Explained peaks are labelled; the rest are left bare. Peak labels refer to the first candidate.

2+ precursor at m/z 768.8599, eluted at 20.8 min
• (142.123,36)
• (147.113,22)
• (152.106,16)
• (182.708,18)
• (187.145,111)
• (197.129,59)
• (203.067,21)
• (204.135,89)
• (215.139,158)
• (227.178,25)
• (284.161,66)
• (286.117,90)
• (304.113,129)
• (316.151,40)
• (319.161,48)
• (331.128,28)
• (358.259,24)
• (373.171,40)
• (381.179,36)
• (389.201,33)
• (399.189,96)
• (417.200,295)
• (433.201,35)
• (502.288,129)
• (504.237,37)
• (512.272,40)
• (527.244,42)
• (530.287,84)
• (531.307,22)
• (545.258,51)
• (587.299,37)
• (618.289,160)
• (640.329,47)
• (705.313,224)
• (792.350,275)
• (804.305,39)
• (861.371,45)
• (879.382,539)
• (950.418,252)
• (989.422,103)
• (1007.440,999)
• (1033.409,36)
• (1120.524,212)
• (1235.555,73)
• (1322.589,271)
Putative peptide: unidentified
Neutral mass: 1535.705 Da

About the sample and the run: This sample is of Arabidopsis thaliana origin. Recorded for this sample: strain: PSB-D; material: cell suspension culture. The protein sample was treated with trypsin for digestion. Mass spectrometer used: Q Exactive.